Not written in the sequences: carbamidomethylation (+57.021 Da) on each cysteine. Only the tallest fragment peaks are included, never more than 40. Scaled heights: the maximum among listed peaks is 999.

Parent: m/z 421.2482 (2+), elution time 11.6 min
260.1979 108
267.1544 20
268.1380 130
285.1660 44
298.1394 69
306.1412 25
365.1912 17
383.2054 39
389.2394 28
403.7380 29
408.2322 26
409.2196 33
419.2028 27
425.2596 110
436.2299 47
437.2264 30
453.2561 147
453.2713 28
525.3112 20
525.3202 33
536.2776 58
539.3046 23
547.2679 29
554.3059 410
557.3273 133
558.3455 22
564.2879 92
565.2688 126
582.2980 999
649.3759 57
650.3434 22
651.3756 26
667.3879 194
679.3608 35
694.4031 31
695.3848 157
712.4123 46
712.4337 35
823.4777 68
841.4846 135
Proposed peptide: QRPAEIK (98%)
PTMs: none; Formula: C36H64N12O11; Explained intensity: 80%; Bonds covered: 4 of 6; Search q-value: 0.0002; Protein: Keratin, type I cytoskeletal 14 (KRT14, P02533); Location: 154-160; Species: Homo sapiens; Residues whose order the peaks leave open: Q1-R2, P3-A4
Fragment assignments:
  260.1979 y2
  267.1544 b2-H2O
  268.1380 b2-NH3
  285.1660 b2
  298.1394 internal PAE
  365.1912 b3-NH3
  389.2394 y3
  425.2596 a4
  436.2299 b4-NH3
  453.2561 b4
  554.3059 a5
  557.3273 y5
  564.2879 b5-H2O
  565.2688 b5-NH3
  582.2980 b5
  667.3879 a6
  695.3848 b6
  841.4846 precursor

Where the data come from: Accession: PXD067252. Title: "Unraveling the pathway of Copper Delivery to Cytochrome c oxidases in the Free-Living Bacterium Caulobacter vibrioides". Biological source: Caulobacter vibrioides NA1000. Protease used: trypsin. Instrument = timsTOF Pro.